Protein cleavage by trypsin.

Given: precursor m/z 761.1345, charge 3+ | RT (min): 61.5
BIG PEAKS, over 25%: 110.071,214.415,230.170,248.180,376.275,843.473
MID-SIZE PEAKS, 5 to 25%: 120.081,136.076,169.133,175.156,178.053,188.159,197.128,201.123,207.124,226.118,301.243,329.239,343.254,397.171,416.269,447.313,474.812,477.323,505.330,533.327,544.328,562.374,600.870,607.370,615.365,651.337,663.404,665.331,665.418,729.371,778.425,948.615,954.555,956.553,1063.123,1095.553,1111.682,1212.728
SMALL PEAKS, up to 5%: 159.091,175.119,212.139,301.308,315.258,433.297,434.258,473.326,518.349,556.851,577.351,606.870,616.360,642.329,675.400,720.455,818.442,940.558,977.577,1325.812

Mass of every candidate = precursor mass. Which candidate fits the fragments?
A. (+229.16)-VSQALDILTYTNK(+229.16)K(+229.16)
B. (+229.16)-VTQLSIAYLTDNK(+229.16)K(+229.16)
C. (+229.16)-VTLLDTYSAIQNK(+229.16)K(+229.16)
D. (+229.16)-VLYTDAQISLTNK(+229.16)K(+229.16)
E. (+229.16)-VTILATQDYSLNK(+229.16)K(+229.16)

A fits best.

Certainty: strong
Peaks accounted for: 376.275 y1, 948.615 y4, 474.812 y4²⁺, 1111.682 y5, 1212.728 y6, 606.870 y6²⁺, 1325.812 y7, 663.404 y7²⁺, 329.239 b1, 416.269 b2, 544.328 b3, 615.365 b4, 843.473 b6, 956.553 b7, 301.243 a1, 136.076 imm Y, 230.170 intact tag, 607.370 y6²⁺ iso1